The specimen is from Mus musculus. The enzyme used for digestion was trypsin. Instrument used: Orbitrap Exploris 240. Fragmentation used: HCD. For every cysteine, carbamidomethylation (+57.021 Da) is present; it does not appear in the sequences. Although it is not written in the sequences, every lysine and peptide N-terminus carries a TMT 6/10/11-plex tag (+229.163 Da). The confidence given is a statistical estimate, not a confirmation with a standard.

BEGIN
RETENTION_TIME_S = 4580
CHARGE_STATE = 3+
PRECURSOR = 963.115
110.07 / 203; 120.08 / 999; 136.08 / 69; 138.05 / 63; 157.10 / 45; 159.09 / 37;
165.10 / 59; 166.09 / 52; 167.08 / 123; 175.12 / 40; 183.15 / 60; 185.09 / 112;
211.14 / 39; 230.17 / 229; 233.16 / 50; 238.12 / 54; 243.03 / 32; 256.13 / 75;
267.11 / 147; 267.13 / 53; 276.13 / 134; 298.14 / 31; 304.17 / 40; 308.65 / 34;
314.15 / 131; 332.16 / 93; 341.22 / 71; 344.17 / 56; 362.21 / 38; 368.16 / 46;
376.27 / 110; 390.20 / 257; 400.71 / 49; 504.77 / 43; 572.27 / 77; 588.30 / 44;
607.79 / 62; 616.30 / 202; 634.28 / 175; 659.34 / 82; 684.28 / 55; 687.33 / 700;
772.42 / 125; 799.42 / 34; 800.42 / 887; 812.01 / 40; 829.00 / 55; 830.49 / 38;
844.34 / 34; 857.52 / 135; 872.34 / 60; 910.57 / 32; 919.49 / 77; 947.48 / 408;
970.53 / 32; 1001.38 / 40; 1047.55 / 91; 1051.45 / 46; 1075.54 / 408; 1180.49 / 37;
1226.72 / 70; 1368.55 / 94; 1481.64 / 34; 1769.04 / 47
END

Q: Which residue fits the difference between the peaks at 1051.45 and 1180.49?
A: A difference of 129.04 is observed; it matches glutamate (E), residue mass 129.04.

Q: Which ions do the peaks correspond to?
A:
110.07: H immonium
120.08: F immonium
157.10: int. PS-28
166.09: y1
167.08: int. PS-18
185.09: int. PS
230.17: tag ion
267.11: int. HE
267.13: y2
276.13: int. FQ
298.14: int. PEA
314.15: int. PSF-18
332.16: int. PSF
362.21: a1
368.16: int. HET
390.20: b1
588.30: a3
616.30: b3
634.28: y5
659.34: a4
687.33: b4
772.42: a5
800.42: b5
919.49: a6
947.48: b6
1047.55: a7
1051.45: y9
1075.54: b7
1180.49: y10
1368.55: y12
1481.64: y13

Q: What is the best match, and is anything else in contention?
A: CPEALFQPSFLGMESCGIHETTF
Confidence in the match: high, 99%

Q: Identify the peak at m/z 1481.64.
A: Peak m/z 1481.64 -> y13: the last 13 residues (LGMESCGIHETTF), charge 1+.

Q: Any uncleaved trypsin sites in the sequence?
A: None present.